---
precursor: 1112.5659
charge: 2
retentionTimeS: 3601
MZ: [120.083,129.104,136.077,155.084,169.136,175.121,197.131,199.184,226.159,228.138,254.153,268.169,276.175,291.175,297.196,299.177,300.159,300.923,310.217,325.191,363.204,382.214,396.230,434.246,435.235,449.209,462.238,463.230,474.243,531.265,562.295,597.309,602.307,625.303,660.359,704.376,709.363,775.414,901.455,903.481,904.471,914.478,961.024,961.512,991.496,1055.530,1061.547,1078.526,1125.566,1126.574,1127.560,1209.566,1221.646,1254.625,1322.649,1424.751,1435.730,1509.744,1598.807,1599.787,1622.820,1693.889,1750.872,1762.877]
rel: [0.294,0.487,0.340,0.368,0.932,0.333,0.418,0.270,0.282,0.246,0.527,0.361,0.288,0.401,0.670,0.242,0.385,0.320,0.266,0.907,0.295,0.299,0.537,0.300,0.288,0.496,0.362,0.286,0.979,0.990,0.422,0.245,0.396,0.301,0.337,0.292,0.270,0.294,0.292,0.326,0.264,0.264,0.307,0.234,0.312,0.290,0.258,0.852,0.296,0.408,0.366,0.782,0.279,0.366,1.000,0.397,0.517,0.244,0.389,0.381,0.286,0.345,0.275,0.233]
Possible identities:
* IADYVFKPNAEGFGIAGPVAGM	90%
Chemical formula: C103H154N24O29S; Monoisotopic mass: 2223.1034 Da; Error: +6.2 ppm; Matched intensity: 34%; Bonds covered: 8 of 21; Source protein: Aldehyde-alcohol dehydrogenase (adhE, A0AB35G039); Measured neutral mass: 2223.117 Da; Residues whose order the peaks leave open: I1-D3, K7-G14, P18-M22
Peak assignments:
mz,ion
120.083,F immonium
136.077,Y immonium
228.138,internal VAG
254.153,internal GPV
268.169,internal PVA
299.177,internal GIAG
300.159,b3
325.191,internal AGPV
449.209,internal ADYV
463.230,b4
474.243,y5
531.265,y6
562.295,b5
602.307,y7
709.363,b6
1435.730,b13-NH3
1509.744,b14
1622.820,b15
1693.889,b16
1750.872,b17
Probably co-isolated: YGVAAYYIIMSSEASSNLQR, charge 2, m/z 1112.04; its peaks: y1 175.121, b5 462.238, b6 625.303, y6 704.376, y7 775.414, b8 901.455, y9 991.496, y10 1078.526, y11 1209.566, y12 1322.649, y14 1598.807

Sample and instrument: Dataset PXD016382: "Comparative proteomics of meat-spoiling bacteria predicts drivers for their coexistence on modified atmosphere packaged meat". Experimental condition: material: bacterial cells; medium: meat simulation medium; time: exponential growth phase. The protein sample was treated with trypsin for digestion. Measured on Q Exactive HF-X (HCD).